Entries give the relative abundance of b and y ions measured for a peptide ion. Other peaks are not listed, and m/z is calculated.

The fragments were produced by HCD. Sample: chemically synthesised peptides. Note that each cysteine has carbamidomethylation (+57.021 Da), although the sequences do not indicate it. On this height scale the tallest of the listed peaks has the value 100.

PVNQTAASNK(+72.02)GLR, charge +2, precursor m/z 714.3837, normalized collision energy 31
175.119[100] y_1
197.128[76] b_2
288.203[5] y_2
311.171[67] b_3
345.224[15] y_3
373.711[1] y_6++
409.230[2] y_7++
439.230[30] b_4
444.749[2] y_8++
540.278[16] b_5
542.275[1] b_10++
545.341[9] y_4
559.302[2] y_10++
611.315[7] b_6
616.323[7] y_11++
659.383[16] y_5
665.857[2] y_12++
682.352[4] b_7
746.416[57] y_6
769.384[1] b_8
817.453[83] y_7
888.490[81] y_8
989.537[53] y_9
1083.543[1] b_10
1117.596[10] y_10
1231.639[6] y_11

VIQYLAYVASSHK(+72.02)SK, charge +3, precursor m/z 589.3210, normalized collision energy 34
147.113[32] y_1
213.160[53] b_2
234.145[10] y_2
341.218[23] b_3
373.196[8] y_6++
408.714[9] y_7++
434.261[25] y_3
458.248[16] y_8++
504.282[7] b_4
539.780[5] y_9++
571.320[18] y_4
575.299[4] y_10++
631.841[6] y_11++
658.352[18] y_5
745.384[49] y_6
816.421[100] y_7
915.489[56] y_8
950.535[42] b_8
1078.553[54] y_9
1149.590[32] y_10
1262.674[14] y_11

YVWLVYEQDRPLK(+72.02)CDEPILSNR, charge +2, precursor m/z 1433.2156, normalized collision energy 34
175.119[23] y_1
263.139[12] b_2
289.162[4] y_2
376.194[12] y_3
449.218[39] b_3
489.278[9] y_4
562.302[24] b_4
661.371[9] b_5
699.415[70] y_6
725.362[2] b_11++
824.434[2] b_6
828.457[100] y_7
943.484[5] y_8
953.477[2] b_7
1196.562[3] b_9
1352.663[13] b_10
1669.869[2] y_13
1762.916[2] b_13

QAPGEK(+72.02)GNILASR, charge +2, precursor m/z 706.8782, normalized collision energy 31
175.119[6] y_1
200.103[10] b_2
297.156[2] b_3
333.188[10] y_3
446.272[7] y_4
483.220[1] b_5
484.246[6] b_9++
530.293[1] y_9++
558.804[1] y_10++
559.356[1] y_5
607.330[100] y_11++
642.849[2] y_12++
673.399[3] y_6
730.421[17] y_7
740.357[1] b_7
854.400[1] b_8
930.537[7] y_8
967.484[1] b_9
1059.579[1] y_9
1116.601[5] y_10
1213.654[24] y_11
1284.691[1] y_12

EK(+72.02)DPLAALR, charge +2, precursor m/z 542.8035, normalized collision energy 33
175.119[10] y_1
288.203[6] y_2
320.711[13] y_6++
330.166[6] b_2
359.240[13] y_3
378.224[1] y_7++
430.277[25] y_4
445.193[3] b_3
543.361[14] y_5
640.414[100] y_6
755.441[44] y_7
797.404[1] b_7
955.557[1] y_8

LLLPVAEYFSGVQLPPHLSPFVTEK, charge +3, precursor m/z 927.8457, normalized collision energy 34
147.113[10] y_1
227.175[77] b_2
276.155[5] y_2
340.259[6] b_3
377.203[18] y_3
437.312[2] b_4
476.271[4] y_4
529.287[7] y_9++
577.814[4] y_10++
626.340[32] y_11++
682.882[1] y_12++
720.393[22] y_6
807.425[18] y_7
824.956[3] y_15++
868.473[4] y_16++
920.509[10] y_8
942.007[4] y_17++
1023.538[3] y_18++
1057.568[20] y_9
1088.060[3] y_19++
1123.578[8] y_20++
1154.620[18] y_10
1173.112[1] y_21++
1221.639[3] y_22++
1251.673[100] y_11
1253.691[40] b_23++
1289.714[1] b_12
1334.723[3] y_24++
1364.757[11] y_12
1492.816[5] y_13
1591.884[2] y_14
1648.906[4] y_15
1735.938[5] y_16
1883.006[2] y_17

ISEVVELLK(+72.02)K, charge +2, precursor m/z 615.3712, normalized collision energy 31
147.113[42] y_1
201.123[90] b_2
330.166[53] b_3
347.229[88] y_2
429.234[27] b_4
460.313[50] y_3
515.313[1] y_8++
528.303[3] b_5
542.318[10] b_9++
573.397[37] y_4
657.345[12] b_6
702.440[76] y_5
770.429[8] b_7
801.508[100] y_6
883.513[4] b_8
900.576[60] y_7
1029.619[46] y_8
1116.651[64] y_9

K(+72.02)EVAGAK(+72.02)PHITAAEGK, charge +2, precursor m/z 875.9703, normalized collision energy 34
147.113[14] y_1
204.134[24] y_2
330.166[78] b_2
333.177[11] y_3
404.214[12] y_4
429.234[61] b_3
475.251[11] y_5
500.271[10] b_4
557.293[7] b_5
576.299[30] y_6
626.338[4] y_12++
628.330[6] b_6
661.857[6] y_13++
689.383[9] y_7
711.391[6] y_14++
826.442[14] y_8
828.446[7] b_7
923.495[100] y_9
1123.611[22] y_10
1194.648[10] y_11
1251.669[58] y_12
1322.706[39] y_13
1347.727[4] b_12
1421.775[28] y_14
1547.806[6] b_14
1550.817[7] y_15

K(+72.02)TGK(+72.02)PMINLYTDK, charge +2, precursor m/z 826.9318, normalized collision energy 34
147.113[5] y_1
262.140[4] y_2
302.171[25] b_2
359.193[18] b_3
363.187[10] y_3
377.193[1] y_6++
526.251[13] y_4
547.781[3] y_9++
559.309[11] b_4
639.335[9] y_5
647.839[1] y_10++
753.378[16] y_6
787.402[2] b_6
866.462[9] y_7
900.486[3] b_7
997.502[5] y_8
1014.529[1] b_8
1094.555[100] y_9
1294.671[4] y_10
1351.693[17] y_11
1452.740[6] y_12

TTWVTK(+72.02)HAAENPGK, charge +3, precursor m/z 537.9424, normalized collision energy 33
147.113[20] y_1
203.103[50] b_2
204.134[15] y_2
301.187[100] y_3
389.182[4] b_3
412.206[26] y_8++
415.230[21] y_4
488.250[2] b_4
499.259[1] b_8++
512.265[26] y_9++
544.273[10] y_5
562.788[69] y_10++
612.323[81] y_11++
615.310[33] y_6
686.347[57] y_7
705.362[61] y_12++
755.886[6] y_13++
823.406[67] y_8
997.510[2] b_8
1023.522[16] y_9
1124.569[36] y_10
1223.638[6] y_11

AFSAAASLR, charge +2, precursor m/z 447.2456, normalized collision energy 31
175.119[31] y_1
219.113[30] b_2
259.158[2] y_5++
288.203[9] y_2
294.677[1] y_6++
306.145[7] b_3
375.235[11] y_3
377.182[1] b_4
411.727[1] y_8++
446.272[36] y_4
448.219[13] b_5
517.309[43] y_5
519.256[2] b_6
588.346[25] y_6
675.378[100] y_7

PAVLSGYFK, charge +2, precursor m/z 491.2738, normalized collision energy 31
147.113[22] y_1
169.097[100] b_2
268.166[37] b_3
294.181[23] y_2
357.695[1] y_6++
381.250[4] b_4
457.245[7] y_3
468.282[2] b_5
514.266[12] y_4
525.303[2] b_6
601.298[35] y_5
688.366[4] b_7
714.382[49] y_6
813.451[51] y_7
884.488[55] y_8

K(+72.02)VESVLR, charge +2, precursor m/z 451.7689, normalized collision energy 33
175.119[44] y_1
237.655[1] y_4++
288.203[2] y_2
300.192[3] b_2
302.177[2] y_5++
351.711[3] y_6++
387.271[2] y_3
429.234[8] b_3
474.303[44] y_4
516.266[4] b_4
603.346[97] y_5
615.335[1] b_5
702.414[100] y_6